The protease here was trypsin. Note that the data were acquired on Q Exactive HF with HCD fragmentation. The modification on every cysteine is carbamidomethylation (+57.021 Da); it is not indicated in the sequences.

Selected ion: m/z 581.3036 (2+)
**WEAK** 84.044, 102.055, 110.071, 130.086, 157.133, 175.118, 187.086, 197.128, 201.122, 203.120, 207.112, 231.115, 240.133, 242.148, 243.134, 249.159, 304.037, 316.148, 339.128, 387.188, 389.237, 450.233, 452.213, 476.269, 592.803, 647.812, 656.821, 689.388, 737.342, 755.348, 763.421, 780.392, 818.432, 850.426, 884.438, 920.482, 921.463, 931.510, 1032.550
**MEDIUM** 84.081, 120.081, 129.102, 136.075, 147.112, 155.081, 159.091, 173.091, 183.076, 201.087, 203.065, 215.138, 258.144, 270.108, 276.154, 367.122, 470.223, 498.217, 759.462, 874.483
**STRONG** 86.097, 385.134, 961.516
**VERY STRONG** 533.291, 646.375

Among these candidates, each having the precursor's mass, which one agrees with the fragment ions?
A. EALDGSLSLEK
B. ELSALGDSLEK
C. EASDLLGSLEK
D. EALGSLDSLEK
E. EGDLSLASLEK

Best fit: C
Matched b and y ions stand at 7 for A, 6 for B, 11 for C, 7 for D and 5 for E.

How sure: confident, 99%
Annotated peaks:
m/z 533.29: y(5)
m/z 646.38: y(6)
m/z 86.10: imm(L/I)
m/z 385.13: b(4)-H2O
m/z 961.52: y(9)
m/z 759.46: y(7)
m/z 173.09: a(2)
m/z 129.10: y(1)-H2O
m/z 183.08: b(2)-H2O
m/z 498.22: b(5)-H2O
m/z 147.11: y(1)
m/z 874.48: y(8)
m/z 84.08: imm(K-NH3)
m/z 215.14: internal LE-CO
m/z 201.09: b(2)
m/z 258.14: y(2)-H2O
m/z 276.15: y(2)
m/z 270.11: b(3)-H2O
m/z 203.07: internal SD
m/z 102.06: a(1)
m/z 755.35: b(8)-H2O
m/z 130.09: y(1)-NH3
m/z 316.15: internal SDL
m/z 476.27: y(4)
m/z 243.13: internal LE
m/z 201.12: internal SL
m/z 84.04: imm(E-H2O)
m/z 389.24: y(3)
m/z 387.19: internal ASDL
m/z 1032.55: y(10)